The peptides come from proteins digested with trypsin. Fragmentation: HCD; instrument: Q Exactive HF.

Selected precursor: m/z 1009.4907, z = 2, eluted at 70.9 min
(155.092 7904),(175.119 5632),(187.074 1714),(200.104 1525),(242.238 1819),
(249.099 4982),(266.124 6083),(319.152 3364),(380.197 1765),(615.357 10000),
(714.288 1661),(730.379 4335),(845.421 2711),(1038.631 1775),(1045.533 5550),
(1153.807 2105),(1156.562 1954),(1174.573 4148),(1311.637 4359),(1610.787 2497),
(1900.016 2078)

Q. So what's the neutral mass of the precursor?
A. 2016.967 Da, i.e. (m/z − 1.00728) × 2.

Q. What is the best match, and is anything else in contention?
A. HQAAGELHESIDDAQGAIR
Certainty: almost certain

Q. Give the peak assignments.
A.
175.119 y1
187.074 int(GE)
200.104 int(QA)
249.099 b2-NH3
266.124 b2
319.152 b3-H2O
380.197 int(ELH)
615.357 y6
730.379 y7
845.421 y8
1045.533 y10
1156.562 y11-H2O
1174.573 y11
1311.637 y12
1610.787 y15

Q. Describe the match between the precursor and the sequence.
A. That is an error of +2.7 ppm, since the calculated m/z is 1009.4879.